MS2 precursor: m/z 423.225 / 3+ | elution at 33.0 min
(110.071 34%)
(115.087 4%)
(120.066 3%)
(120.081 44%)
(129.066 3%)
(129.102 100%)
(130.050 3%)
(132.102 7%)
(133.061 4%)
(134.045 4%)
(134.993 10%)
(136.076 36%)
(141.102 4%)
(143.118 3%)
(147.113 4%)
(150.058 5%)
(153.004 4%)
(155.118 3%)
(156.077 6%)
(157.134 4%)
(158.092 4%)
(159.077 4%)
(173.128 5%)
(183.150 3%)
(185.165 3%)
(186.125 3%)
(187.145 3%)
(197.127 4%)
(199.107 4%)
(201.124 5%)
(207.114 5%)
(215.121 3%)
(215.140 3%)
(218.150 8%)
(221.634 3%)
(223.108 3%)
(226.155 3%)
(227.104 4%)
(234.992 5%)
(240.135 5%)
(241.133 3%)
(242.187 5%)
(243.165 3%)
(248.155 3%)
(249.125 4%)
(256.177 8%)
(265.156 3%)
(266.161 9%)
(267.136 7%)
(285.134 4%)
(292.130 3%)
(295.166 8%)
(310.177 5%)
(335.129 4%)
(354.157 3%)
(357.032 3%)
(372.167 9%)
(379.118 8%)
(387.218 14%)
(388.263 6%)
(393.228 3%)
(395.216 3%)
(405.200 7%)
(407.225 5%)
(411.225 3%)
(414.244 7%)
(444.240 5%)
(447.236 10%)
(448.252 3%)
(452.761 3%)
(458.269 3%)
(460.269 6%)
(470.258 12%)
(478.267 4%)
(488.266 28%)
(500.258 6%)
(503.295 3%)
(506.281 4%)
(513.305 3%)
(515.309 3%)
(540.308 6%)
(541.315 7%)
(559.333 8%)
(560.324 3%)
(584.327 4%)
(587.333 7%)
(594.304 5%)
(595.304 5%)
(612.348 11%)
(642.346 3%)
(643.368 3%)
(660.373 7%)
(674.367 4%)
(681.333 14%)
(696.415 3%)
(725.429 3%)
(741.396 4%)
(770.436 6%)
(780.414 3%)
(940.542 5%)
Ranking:
* RVMTVSFHKY: 99%
Mods: none; Backbone bonds with an ion: 7 of 9; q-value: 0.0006; Precursor neutral mass: 1266.653 Da; Order not fixed by the main ion series: R1-V2, K9-Y10
Peak identities:
- y2, 310.18
- y3, 447.24
- y4, 594.30
- y5, 681.33
- b2, 256.18
- b3, 387.22
- b4, 488.27
- b5, 587.33
- b6, 674.37
- b7 2+, 411.23
- b2-NH3 2+, 120.08
- b4-H2O, 470.26
- a4, 460.27
- int SFH-H2O, 354.16
- int SFH, 372.17
- imm H, 110.07
- imm Y, 136.08

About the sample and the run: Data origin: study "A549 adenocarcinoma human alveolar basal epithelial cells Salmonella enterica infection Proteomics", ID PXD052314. Organisms in this study: Escherichia coli and Homo sapiens. Experimental condition: strain: A549; material: cells. Proteolytic digestion was not part of the sample preparation. Acquisition details: instrument Orbitrap Exploris 480, fragmentation HCD.